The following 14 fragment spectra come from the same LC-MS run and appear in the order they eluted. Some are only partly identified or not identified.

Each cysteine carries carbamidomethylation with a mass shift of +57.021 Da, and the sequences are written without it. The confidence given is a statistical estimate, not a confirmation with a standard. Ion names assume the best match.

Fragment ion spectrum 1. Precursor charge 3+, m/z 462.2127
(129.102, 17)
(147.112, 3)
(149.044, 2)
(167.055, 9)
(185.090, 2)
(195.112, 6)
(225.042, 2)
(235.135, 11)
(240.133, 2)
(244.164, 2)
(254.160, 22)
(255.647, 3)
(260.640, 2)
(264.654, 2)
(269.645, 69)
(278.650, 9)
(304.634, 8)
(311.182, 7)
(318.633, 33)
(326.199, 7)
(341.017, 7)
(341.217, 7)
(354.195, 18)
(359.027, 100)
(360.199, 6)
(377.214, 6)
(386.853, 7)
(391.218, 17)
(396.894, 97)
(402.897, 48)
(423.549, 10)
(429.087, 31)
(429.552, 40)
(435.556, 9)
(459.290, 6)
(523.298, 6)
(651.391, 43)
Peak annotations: y1-H2O at 129.102, y1 at 147.112, b4-H3PO4^2 at 235.135, y2 at 244.164, PGR internal at 311.182, b5-H3PO4^2 at 318.633, y6^2 at 326.199, y3 at 341.217, parent-H3PO4^3 at 429.552, y6 at 651.391
Putative IDs:
1) SRS(ph)RS(ph)PGRPPK (55%)
2) S(ph)RSRS(ph)PGRPPK (45%)
From protein: Delta(14)-sterol reductase LBR (LBR, Q14739); Neutral mass: 1383.616 Da

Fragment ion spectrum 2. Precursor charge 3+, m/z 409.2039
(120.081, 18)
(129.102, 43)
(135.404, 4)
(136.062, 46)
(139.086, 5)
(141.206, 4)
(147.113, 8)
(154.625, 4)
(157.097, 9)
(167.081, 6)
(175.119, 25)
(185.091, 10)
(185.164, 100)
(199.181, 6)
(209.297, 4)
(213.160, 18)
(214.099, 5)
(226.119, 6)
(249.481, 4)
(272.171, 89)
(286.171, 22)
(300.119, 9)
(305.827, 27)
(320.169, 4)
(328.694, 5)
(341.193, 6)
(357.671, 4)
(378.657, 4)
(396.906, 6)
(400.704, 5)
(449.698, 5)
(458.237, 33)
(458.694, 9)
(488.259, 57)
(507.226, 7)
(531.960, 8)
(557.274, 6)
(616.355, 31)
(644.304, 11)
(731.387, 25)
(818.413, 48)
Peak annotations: immonium F at 120.081, PS-CO internal at 157.097, PS-H2O internal at 167.081, y1 at 175.119, PS internal at 185.091, a2 at 185.164, b2 at 213.160, y2 at 272.171, PSD internal at 300.119, y3-H3PO4 at 341.193, y5^2 at 357.671, y7-H2O^2 at 449.698, y8-H3PO4^2 at 458.237, y7^2 at 458.694, y4-H3PO4 at 488.259, y8^2 at 507.226, y5-H3PO4 at 616.355, y6-H3PO4 at 731.387, y7-H3PO4 at 818.413
Putative IDs:
1) LVPSDKFS(ph)PR (99%)
Modifications: phosphorylation on S8; Bond coverage: 5 of 9; From protein: Centrosomal protein of 170 kDa (CEP170, Q5SW79); Neutral mass: 1224.590 Da

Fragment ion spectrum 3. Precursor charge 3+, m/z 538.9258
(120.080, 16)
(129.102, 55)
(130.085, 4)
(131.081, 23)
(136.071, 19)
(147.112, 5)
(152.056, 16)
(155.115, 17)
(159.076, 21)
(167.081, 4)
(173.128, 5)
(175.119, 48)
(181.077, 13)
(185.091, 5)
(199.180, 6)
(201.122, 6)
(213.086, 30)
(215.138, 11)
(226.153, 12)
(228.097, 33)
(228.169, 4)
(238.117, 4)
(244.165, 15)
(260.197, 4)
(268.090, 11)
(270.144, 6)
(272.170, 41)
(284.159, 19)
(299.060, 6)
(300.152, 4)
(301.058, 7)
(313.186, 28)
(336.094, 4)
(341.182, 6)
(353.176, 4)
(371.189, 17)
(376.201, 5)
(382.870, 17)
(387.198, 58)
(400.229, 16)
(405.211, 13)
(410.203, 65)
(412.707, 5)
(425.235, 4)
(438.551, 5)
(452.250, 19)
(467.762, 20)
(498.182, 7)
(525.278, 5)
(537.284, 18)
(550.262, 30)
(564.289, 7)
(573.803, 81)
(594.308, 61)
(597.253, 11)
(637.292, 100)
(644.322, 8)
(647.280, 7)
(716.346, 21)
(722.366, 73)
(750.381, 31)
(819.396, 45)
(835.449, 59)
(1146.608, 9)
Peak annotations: a2 at 173.128, y1 at 175.119, b2 at 201.122, y2 at 272.170, b3-H2O at 284.159, y6-NH3^2 at 353.176, b4-H3PO4 at 371.189, y3 at 400.229, PDVI internal at 425.235, y8^2 at 467.762, y9^2 at 525.278, y4 at 537.284, y10^2 at 573.803, y5 at 594.308, y6 at 722.366, y7 at 835.449
Putative IDs:
1) LSTS(ph)PDVIQGHQPR (55%)
2) LST(ph)SPDVIQGHQPR (30%)
3) LS(ph)TSPDVIQGHQPR (15%)
From protein: Ubiquitin-conjugating enzyme E2 J1 (UBE2J1, Q9Y385); Neutral mass: 1613.756 Da

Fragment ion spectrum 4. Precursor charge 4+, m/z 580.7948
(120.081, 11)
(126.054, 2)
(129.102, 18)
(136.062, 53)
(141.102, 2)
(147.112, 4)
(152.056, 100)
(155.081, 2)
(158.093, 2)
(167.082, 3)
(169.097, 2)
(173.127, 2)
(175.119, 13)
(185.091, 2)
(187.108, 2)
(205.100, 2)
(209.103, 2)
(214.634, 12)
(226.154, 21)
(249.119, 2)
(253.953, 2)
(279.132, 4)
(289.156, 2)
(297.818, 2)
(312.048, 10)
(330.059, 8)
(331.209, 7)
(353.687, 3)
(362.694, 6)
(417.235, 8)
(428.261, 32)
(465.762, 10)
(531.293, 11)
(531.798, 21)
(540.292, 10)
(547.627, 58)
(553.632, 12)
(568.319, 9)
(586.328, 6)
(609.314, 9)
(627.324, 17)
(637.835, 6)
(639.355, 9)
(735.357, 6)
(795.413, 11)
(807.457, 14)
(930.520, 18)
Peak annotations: immonium F at 120.081, y1-NH3 at 158.093, y1 at 175.119, b4-H2O^2 at 205.100, y4^2 at 214.634, y3 at 331.209, b7-H2O^2 at 353.687, b7^2 at 362.694, y9-H3PO4^2 at 417.235, y4 at 428.261, y10-H3PO4^2 at 465.762, b5 at 540.292, y6-H3PO4 at 568.319, b6-H2O at 609.314, b6 at 627.324, b13-H2O^2 at 637.835, y7-H3PO4 at 639.355, b8 at 795.413, y10-H3PO4 at 930.520
Putative IDs:
1) FAAHISPAQGSPKPPPAAS(ph)PGVR (99%)
Modifications: phosphorylation on S19; Bond coverage: 7 of 22; From protein: Transcription factor EB (TFEB, P19484); Neutral mass: 2319.150 Da

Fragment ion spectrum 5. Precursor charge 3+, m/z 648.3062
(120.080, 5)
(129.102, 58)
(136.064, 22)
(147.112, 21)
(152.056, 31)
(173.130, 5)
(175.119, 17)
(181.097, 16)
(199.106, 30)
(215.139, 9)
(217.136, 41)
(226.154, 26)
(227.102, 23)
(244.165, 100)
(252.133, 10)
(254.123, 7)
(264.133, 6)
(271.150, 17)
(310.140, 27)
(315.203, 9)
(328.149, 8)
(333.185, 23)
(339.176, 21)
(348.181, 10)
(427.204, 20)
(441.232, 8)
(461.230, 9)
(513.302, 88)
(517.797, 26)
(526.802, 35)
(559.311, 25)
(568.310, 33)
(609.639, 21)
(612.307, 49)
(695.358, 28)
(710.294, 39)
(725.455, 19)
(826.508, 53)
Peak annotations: y1-H2O at 129.102, y1 at 147.112, PT-H2O internal at 181.097, PT internal at 199.106, TL internal at 215.139, y2-H2O at 226.154, PE internal at 227.102, y2 at 244.165, b2-NH3 at 254.123, b2 at 271.150, PET-H2O internal at 310.140, y3 at 315.203, PET internal at 328.149, b4-H3PO4 at 427.204, PETL internal at 441.232, y5 at 513.302, y10-H2O^2 at 517.797, y10^2 at 526.802, b6 at 710.294, y7 at 725.455, y8 at 826.508
Putative IDs:
1) NRSS(ph)GKT(ph)PETLVPTAPK (50%)
2) NRS(ph)SGKT(ph)PETLVPTAPK (45%)
From protein: Mediator of DNA damage checkpoint protein 1 (MDC1, Q14676); Neutral mass: 1941.897 Da

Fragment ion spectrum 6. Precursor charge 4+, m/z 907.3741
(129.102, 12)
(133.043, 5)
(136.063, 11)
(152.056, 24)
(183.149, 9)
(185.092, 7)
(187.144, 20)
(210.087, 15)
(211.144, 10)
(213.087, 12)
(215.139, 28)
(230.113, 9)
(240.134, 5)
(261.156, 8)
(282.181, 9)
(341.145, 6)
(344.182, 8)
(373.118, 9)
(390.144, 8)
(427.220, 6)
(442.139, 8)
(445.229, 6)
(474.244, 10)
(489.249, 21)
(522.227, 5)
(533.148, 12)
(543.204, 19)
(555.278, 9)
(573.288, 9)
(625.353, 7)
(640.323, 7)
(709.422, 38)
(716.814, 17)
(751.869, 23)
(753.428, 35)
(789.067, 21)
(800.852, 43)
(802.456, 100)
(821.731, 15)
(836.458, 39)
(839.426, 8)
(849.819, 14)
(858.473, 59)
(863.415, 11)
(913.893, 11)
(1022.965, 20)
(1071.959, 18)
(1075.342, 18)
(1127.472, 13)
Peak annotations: y1-H2O at 129.102, immonium C(cam) at 133.043, a2 at 187.144, b2 at 215.139, APA internal at 240.134, y2 at 261.156, PLA internal at 282.181, QDP internal at 341.145, b3 at 344.182, PDC internal at 373.118, b4-H2O at 427.220, b4 at 445.229, PAPAH internal at 474.244, y4 at 489.249, PDCC internal at 533.148, PSDQD internal at 543.204, b5-H2O at 555.278, b5 at 573.288, y13-H3PO4^2 at 716.814, y15-H3PO4^2 at 800.852, b8-H2O at 836.458, y8-H3PO4 at 863.415, y20-H3PO4^2 at 1071.959, y10-H3PO4 at 1127.472
Putative IDs:
1) TLETQPLAPDCCPSDQDPAPAHPS(ph)PHAS(ph)PMNK (90%)
Modifications: phosphorylation on S24 and phosphorylation on S28; Bond coverage: 6 of 31; From protein: Telomerase Cajal body protein 1 (WRAP53, Q9BUR4); Neutral mass: 3625.467 Da

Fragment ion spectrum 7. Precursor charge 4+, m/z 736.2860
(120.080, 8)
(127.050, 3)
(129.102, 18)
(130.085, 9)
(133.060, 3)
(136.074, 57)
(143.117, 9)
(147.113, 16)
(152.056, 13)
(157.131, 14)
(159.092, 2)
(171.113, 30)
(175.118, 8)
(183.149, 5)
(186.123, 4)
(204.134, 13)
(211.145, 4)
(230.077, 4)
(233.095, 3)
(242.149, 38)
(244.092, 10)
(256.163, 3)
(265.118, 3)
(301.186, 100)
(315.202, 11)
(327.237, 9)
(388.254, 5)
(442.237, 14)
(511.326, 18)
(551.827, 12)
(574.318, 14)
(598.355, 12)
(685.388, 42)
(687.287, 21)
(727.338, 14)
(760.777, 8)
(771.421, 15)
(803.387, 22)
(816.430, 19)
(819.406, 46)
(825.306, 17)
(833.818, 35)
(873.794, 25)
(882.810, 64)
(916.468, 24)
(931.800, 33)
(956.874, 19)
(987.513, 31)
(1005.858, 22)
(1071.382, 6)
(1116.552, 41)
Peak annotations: y1-H2O at 129.102, y1-NH3 at 130.085, immonium Y at 136.074, y1 at 147.113, PL-CO internal at 183.149, y2-H2O at 186.123, y2 at 204.134, PL internal at 211.145, TM internal at 233.095, EN internal at 244.092, y5^2 at 256.163, YT internal at 265.118, y3 at 301.186, b4 at 442.237, y5 at 511.326, y6 at 598.355, y7 at 685.388, b7-H3PO4 at 727.338, b13-H3PO4^2 at 760.777, y8 at 816.430, b7 at 825.306, b15-H3PO4^2 at 882.810, b15^2 at 931.800, b9 at 1071.382
Putative IDs:
1) GRLDS(ph)SEMDHS(ph)ENEDYTMSSPLPGK (65%)
2) GRLDSS(ph)EMDHS(ph)ENEDYTMSSPLPGK (30%)
From protein: Sister chromatid cohesion protein PDS5 homolog B (PDS5B, Q9NTI5); Neutral mass: 2941.115 Da

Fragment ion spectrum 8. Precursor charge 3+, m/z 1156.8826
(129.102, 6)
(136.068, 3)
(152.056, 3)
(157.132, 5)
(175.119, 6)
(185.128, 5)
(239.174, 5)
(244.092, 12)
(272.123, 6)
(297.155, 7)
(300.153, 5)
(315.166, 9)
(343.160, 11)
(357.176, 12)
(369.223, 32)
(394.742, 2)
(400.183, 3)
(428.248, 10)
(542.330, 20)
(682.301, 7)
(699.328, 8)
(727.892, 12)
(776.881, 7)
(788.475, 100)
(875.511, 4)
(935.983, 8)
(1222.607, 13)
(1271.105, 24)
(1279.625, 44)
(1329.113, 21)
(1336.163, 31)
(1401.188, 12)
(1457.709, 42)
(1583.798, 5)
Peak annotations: a2 at 157.132, y1 at 175.119, b2 at 185.128, NE internal at 244.092, DGV internal at 272.123, b3 at 300.153, VNE internal at 343.160, b4 at 357.176, y3 at 369.223, y7^2 at 394.742, GVNE internal at 400.183, b7-NH3 at 682.301, b7 at 699.328, y13-H3PO4^2 at 727.892, y13^2 at 776.881, y7 at 788.475, y17-H3PO4^2 at 935.983, y23^2 at 1329.113, y25-H3PO4^2 at 1401.188
Putative IDs:
1) IADGVNEINTENMVSSIEPEKQDS(ph)PPPKPPR (90%)
Modifications: phosphorylation on S24; Bond coverage: 9 of 30; From protein: Tyrosine-protein phosphatase non-receptor type 12 (PTPN12, Q05209); Neutral mass: 3467.626 Da

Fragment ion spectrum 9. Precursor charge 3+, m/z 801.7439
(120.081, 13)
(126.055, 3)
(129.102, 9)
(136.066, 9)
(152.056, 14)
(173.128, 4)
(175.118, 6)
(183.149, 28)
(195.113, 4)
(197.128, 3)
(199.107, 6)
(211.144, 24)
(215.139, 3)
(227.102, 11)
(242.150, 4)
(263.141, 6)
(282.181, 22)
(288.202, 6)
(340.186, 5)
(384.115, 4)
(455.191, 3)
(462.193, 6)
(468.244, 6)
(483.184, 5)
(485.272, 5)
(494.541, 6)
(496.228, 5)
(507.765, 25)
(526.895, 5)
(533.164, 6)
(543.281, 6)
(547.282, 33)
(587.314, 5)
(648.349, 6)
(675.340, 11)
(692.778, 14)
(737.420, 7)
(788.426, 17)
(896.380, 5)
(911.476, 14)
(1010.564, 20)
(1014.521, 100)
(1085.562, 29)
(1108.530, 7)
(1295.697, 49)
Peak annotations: y1 at 175.118, PI-CO internal at 183.149, VP internal at 197.128, PE-CO internal at 199.107, PI internal at 211.144, PE internal at 227.102, LQ internal at 242.150, PIA internal at 282.181, PEL internal at 340.186, PELQ internal at 468.244, b5-H3PO4 at 485.272, b9-H2O^2 at 496.228, y9^2 at 507.765, y10^2 at 543.281, y5 at 547.282, y12^2 at 648.349, y6 at 675.340, y7 at 788.426, b8 at 896.380, b9-H3PO4 at 911.476, b10-H3PO4 at 1010.564, y9 at 1014.521, y10 at 1085.562, b10 at 1108.530, y12 at 1295.697
Putative IDs:
1) SSVKT(ph)PESIVPIAPELQPSTSR (45%)
2) S(ph)SVKTPESIVPIAPELQPSTSR (20%)
3) SS(ph)VKTPESIVPIAPELQPSTSR (10%)
4) SSVKTPES(ph)IVPIAPELQPSTSR (10%)
From protein: Mediator of DNA damage checkpoint protein 1 (MDC1, Q14676); Neutral mass: 2402.210 Da

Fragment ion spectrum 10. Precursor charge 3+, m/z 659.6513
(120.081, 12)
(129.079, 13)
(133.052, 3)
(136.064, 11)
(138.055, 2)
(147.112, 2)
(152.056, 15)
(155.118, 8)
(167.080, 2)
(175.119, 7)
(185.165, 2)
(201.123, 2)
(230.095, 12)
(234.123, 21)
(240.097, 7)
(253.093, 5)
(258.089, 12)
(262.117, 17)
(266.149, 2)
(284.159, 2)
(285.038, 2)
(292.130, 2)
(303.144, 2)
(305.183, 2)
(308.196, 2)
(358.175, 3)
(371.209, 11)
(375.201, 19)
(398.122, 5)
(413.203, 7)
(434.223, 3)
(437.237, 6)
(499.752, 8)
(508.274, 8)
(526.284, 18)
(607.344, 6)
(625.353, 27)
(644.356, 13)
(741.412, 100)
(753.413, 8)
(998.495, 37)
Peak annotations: y1 at 147.112, b2 at 201.123, PC-CO internal at 230.095, PC internal at 258.089, b3-H3PO4 at 284.159, y3 at 305.183, PPI internal at 308.196, y7^2 at 371.209, b4-H3PO4 at 413.203, y4 at 434.223, PPIE internal at 437.237, y9^2 at 499.752, PPIEA internal at 508.274, b5-H3PO4 at 526.284, b6-H3PO4 at 625.353, y6 at 644.356, y7 at 741.412, b7-H3PO4 at 753.413, y9 at 998.495
Putative IDs:
1) SLT(ph)ELVQQPCPPIEASK (75%)
2) S(ph)LTELVQQPCPPIEASK (20%)
From protein: Homeobox protein cut-like 1 (CUX1, P39880); Neutral mass: 1975.932 Da

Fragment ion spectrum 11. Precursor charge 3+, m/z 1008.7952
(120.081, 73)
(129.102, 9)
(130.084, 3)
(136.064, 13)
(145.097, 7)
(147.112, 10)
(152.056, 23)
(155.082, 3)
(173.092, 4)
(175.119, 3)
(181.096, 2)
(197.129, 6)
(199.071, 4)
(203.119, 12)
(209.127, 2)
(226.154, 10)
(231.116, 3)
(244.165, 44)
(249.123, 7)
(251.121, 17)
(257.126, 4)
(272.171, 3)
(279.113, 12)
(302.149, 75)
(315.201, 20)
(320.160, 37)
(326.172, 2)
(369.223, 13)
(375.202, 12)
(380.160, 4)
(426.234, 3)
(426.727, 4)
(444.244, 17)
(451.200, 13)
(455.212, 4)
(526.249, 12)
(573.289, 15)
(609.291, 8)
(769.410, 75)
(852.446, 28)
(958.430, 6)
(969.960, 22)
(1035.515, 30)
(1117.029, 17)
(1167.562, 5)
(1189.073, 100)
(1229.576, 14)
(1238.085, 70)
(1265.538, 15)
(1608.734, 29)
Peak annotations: immonium F at 120.081, y1-H2O at 129.102, y1-NH3 at 130.084, a2 at 145.097, y1 at 147.112, b2-H2O at 155.082, b2 at 173.092, PV internal at 197.129, y2-H2O at 226.154, MV internal at 231.116, y2 at 244.165, TF internal at 249.123, b3-H2O at 302.149, y3 at 315.201, b3 at 320.160, PVE internal at 326.172, TFM internal at 380.160, y4-H2O at 426.234, y8-H3PO4^2 at 426.727, y4 at 444.244, b4 at 451.200, PVEE internal at 455.212, PVEEA internal at 526.249, y5 at 573.289, y7 at 769.410, y8-H3PO4 at 852.446, y18-H3PO4^2 at 1035.515, y19-H3PO4^2 at 1117.029, b11 at 1167.562, y21-H3PO4^2 at 1189.073
Putative IDs:
1) ATFMVGSYGPRPEEYEFLT(ph)PVEEAPK (99%)
Modifications: phosphorylation on T19; Bond coverage: 10 of 25; From protein: Rho GDP-dissociation inhibitor 2 (ARHGDIB, P52566); Neutral mass: 3023.364 Da

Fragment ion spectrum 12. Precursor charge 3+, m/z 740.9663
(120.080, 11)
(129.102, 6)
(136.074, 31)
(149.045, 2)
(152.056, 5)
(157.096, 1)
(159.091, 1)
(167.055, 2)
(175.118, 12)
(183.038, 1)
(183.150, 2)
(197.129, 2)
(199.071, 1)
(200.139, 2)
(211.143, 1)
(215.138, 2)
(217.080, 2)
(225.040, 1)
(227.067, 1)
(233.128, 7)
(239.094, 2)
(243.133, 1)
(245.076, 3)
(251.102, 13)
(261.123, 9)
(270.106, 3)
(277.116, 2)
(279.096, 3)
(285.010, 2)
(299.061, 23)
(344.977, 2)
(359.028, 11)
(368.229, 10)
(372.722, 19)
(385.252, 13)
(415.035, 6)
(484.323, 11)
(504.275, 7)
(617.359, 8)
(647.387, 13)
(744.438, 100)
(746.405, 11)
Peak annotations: immonium Y at 136.074, y1 at 175.118, PL-CO internal at 183.150, VP internal at 197.129, b2-H2O at 199.071, PL internal at 211.143, b2 at 217.080, ED-H2O internal at 227.067, PY-CO internal at 233.128, ED internal at 245.076, PY internal at 261.123, b3-H2O at 270.106, y3-NH3 at 368.229, y6^2 at 372.722, y3 at 385.252, y4 at 484.323, y5 at 647.387, y6 at 744.438
Putative IDs:
1) SEAEDEDDEDY(ph)VPYVPLR (55%)
2) S(ph)EAEDEDDEDYVPYVPLR (30%)
From protein: Probable ATP-dependent RNA helicase DDX41 (DDX41, Q9UJV9); Neutral mass: 2219.877 Da

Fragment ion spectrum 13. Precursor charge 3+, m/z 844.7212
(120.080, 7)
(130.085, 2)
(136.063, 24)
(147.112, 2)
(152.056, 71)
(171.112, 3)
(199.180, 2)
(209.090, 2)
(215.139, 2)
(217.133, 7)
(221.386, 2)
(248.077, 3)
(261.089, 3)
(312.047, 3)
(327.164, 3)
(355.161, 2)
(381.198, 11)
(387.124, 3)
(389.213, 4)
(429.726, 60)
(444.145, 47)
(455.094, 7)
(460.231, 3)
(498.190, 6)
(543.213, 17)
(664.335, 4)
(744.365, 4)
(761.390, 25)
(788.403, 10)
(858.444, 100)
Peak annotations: immonium F at 120.080, y1-NH3 at 130.085, y1 at 147.112, b2 at 171.112, ME internal at 261.089, b4-H2O at 327.164, y6^2 at 381.198, y3 at 389.213, y7^2 at 429.726, y5 at 664.335, y6-NH3 at 744.365, y6 at 761.390, y7 at 858.444
Putative IDs:
1) LGSSDILNYS(ph)GNLMEPPFQNQK (25%)
2) LGSS(ph)DILNYSGNLMEPPFQNQK (25%)
3) LGS(ph)SDILNYSGNLMEPPFQNQK (25%)
4) LGSSDILNY(ph)SGNLMEPPFQNQK (10%)
From protein: Thioredoxin domain-containing protein 9 (TXNDC9, O14530); Neutral mass: 2531.142 Da

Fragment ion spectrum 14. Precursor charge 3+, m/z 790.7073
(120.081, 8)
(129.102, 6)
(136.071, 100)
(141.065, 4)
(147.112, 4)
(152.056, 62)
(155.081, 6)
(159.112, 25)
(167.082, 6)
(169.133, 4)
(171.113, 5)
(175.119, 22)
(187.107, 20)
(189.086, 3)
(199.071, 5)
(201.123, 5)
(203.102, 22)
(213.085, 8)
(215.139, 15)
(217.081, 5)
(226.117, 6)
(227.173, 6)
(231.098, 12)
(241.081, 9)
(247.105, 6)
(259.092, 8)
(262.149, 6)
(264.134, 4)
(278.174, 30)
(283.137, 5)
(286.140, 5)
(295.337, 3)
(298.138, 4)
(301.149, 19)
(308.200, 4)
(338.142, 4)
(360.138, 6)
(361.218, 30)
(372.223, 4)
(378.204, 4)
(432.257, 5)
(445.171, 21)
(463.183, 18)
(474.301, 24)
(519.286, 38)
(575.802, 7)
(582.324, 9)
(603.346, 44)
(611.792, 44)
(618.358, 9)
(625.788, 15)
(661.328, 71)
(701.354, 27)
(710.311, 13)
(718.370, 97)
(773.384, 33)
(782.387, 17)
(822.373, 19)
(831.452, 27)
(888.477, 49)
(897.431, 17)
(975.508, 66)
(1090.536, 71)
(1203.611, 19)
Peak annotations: a2 at 159.112, GL internal at 171.113, y1 at 175.119, b2 at 187.107, LS internal at 201.123, LT internal at 215.139, EE-CO internal at 231.098, EE-H2O internal at 241.081, EE internal at 259.092, b3-H2O at 283.137, GLD internal at 286.140, b3 at 301.149, y3 at 361.218, y4 at 474.301, b6-H3PO4 at 582.324, y5 at 603.346, y6 at 718.370, y7 at 831.452, y8 at 888.477, y9 at 975.508, y10 at 1090.536, y11 at 1203.611
Putative IDs:
1) SVNVS(ph)LTQEELDSGLDELSVR (75%)
2) SVNVSLT(ph)QEELDSGLDELSVR (20%)
From protein: PALM2-AKAP2 fusion protein (PALM2AKAP2, Q9Y2D5); Neutral mass: 2369.100 Da

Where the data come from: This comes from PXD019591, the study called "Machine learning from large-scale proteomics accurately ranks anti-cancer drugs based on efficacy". Sample: Homo sapiens. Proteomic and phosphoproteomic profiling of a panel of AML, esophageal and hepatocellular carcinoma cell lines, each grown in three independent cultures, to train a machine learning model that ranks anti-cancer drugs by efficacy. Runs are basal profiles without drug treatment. Experimental condition: material: cancer cell line. Proteins were subjected to digestion with trypsin. MS instrument: Q Exactive Plus.